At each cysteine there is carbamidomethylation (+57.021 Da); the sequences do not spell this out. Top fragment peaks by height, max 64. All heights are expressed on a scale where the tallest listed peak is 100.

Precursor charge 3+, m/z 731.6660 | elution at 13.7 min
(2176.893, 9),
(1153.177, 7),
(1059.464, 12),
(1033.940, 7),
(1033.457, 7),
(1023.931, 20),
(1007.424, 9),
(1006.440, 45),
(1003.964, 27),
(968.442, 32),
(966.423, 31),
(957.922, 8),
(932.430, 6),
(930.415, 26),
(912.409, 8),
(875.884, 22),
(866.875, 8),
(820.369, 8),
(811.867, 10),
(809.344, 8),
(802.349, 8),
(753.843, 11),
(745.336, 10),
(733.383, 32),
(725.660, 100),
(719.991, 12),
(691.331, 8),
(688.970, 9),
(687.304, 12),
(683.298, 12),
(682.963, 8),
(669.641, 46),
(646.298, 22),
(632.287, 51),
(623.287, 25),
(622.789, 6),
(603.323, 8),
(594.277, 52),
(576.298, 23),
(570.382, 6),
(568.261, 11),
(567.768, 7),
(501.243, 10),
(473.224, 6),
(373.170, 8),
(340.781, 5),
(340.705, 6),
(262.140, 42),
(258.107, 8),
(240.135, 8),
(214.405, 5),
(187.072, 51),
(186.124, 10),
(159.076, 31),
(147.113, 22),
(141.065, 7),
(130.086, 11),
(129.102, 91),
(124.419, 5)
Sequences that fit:
1. GEAGKEDKDEKGEEDGKEDK [99%]
Modifications: none
Formula: C87H141N25O41
Calculated monoisotopic mass: 2191.9717 Da
Error: +2.0 ppm
Explained intensity: 80%
Taxon: Homo sapiens
Residues the ladder does not order: G1-E2, G4-K5, E6-D7, K8-D9, G16-E18
Peaks accounted for: y1-18 = 129.102, y1-17 = 130.086, y1 = 147.113, a2 = 159.076, internal GK = 186.124, b2 = 187.072, b3 = 258.107, y2 = 262.140, y3-18 = 373.170, y10^2 = 567.768, y5 = 576.298, b11^2 = 594.277, b12^2 = 622.789, y11-18^2 = 623.287, y11^2 = 632.287, y18^3 = 669.641, b7 = 687.304, y6 = 691.331, precursor-18^3 = 725.660, y13-17^2 = 745.336, y13^2 = 753.843, y7-18 = 802.349, b15^2 = 809.344, y7 = 820.369, y15-18^2 = 866.875, y15^2 = 875.884, b9-18 = 912.409, b9 = 930.415, b18-17^2 = 957.922, b18^2 = 966.423, y17^2 = 968.442, y18^2 = 1003.964, y9 = 1006.440, b19^2 = 1023.931, b10 = 1059.464

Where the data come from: Taxon: Homo sapiens. Proteins were proteolysed with trypsin. Fragmentation: HCD.